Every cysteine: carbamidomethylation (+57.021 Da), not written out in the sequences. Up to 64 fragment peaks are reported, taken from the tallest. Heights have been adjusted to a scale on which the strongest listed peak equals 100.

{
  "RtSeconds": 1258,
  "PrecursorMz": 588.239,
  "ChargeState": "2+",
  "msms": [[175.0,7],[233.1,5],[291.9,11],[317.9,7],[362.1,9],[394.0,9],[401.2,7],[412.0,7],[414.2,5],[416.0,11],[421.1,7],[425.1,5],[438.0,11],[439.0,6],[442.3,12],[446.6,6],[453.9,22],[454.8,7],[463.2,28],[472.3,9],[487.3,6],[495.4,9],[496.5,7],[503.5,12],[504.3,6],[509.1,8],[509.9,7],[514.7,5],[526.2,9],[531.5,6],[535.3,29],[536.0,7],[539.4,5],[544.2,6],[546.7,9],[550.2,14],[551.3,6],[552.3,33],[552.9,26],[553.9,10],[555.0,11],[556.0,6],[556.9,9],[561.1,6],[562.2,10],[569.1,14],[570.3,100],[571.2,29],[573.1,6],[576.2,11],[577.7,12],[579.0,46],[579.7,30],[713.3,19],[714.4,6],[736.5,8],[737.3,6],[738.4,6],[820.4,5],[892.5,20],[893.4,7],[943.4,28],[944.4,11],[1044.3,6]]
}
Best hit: MTTEYENCK
How sure: confident, 99%
PTMs: only the fixed ones | Formula: C47H74N12O19S2 | Explained intensity: 23% | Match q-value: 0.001 | Order taken from the database: T3-E4, N7-K9
Annotated peaks: 579.0 is precursor-H2O++, 463.2 is b4+, 943.4 is y7+, 713.3 is y5+, 550.2 is y4+, 944.4 is y7+ M+1, 472.3 is y7++, 421.1 is y3+, 1044.3 is y8+, 714.4 is y5+ M+1, 551.3 is y4+ M+1, 233.1 is b2+

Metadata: Only two runs are present: one labelled as a control and one labelled 'PDSSalt', probably a salt treatment or a different sample type. The proteins underwent trypsin digestion. How were the ions fragmented? By CID. The fragment scans are low resolution (about ±0.5 m/z).